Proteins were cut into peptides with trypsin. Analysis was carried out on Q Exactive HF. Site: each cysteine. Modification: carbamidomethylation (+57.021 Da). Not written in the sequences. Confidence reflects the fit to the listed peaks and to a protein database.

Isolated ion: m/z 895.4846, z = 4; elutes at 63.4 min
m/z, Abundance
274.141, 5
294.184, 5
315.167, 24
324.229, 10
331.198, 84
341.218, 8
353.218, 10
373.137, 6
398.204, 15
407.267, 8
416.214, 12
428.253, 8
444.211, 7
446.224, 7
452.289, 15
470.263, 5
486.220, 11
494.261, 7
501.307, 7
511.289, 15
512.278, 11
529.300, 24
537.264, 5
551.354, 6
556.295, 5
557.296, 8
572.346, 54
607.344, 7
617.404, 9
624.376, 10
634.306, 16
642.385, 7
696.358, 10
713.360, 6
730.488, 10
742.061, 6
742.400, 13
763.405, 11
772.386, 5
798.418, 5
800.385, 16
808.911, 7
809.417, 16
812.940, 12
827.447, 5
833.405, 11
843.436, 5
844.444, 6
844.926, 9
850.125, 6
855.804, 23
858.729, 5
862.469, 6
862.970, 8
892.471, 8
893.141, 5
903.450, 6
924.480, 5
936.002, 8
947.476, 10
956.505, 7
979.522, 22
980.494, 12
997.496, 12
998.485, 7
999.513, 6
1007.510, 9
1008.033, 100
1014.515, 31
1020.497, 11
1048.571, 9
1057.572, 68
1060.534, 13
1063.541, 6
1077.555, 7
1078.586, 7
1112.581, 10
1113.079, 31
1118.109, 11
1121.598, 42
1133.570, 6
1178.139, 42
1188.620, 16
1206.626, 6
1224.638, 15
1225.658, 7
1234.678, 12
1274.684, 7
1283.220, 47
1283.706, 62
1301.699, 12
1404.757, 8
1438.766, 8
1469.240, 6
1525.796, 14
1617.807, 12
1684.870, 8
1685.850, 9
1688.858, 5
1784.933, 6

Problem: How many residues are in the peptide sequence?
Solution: Length: 33 residues.

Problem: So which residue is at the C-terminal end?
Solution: Lysine (K)

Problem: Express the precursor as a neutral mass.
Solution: 3577.909 Da, the result of (m/z minus 1.00728) times 4.

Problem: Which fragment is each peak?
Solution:
| m/z | ion |
|---|---|
| 274.14 | y5^2+ |
| 315.17 | internal ISN |
| 324.23 | internal PII |
| 331.20 | y3 |
| 341.22 | internal NLL |
| 373.14 | internal ENE |
| 398.20 | b4-H2O |
| 416.21 | b4 |
| 428.25 | internal ISNL |
| 446.22 | y4 |
| 452.29 | internal PIIQ |
| 470.26 | internal NLLE |
| 486.22 | internal LENE |
| 501.31 | a5 |
| 511.29 | b5-H2O |
| 512.28 | b5-NH3 |
| 529.30 | b5 |
| 551.35 | internal PIIQV |
| 624.38 | b6-H2O |
| 634.31 | y6 |
| 642.39 | b6 |
| 763.41 | y14^2+ |
| 812.94 | y15^2+ |
| 833.41 | y8 |
| 855.80 | y24^3+ |
| 862.47 | y16^2+ |
| 862.97 | y16^2+ iso1 |
| 936.00 | y17^2+ |
| 979.52 | y18^2+ |
| 997.50 | b9-NH3 |
| 999.51 | y19-NH3^2+ |
| 1008.03 | y19^2+ |
| 1014.52 | b9 |
| 1048.57 | y20-H2O^2+ |
| 1057.57 | y20^2+ |
| 1060.53 | y10 |
| 1112.58 | y21-H2O^2+ |
| 1113.08 | y21-NH3^2+ |
| 1121.60 | y21^2+ |
| 1178.14 | y22^2+ |
| 1188.62 | y11 |
| 1206.63 | b11-H2O |
| 1224.64 | b11 |
| 1225.66 | y23-H2O^2+ |
| 1234.68 | y23^2+ |
| 1274.68 | y24-NH3^2+ |
| 1283.22 | y24^2+ |
| 1283.71 | y12-H2O |
| 1301.70 | y12 |
| 1404.76 | y26^2+ |
| 1438.77 | y13 |
| 1525.80 | y14 |

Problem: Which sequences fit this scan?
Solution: TISNLLENEPIIQVGSFVVSHLKNLQASTDPSK (0.99)

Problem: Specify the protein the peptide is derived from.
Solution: Apolipophorins (Q9U943, Locusta migratoria), residues 556 to 588.

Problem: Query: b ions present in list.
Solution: b4, b5, b6, b9 and b11.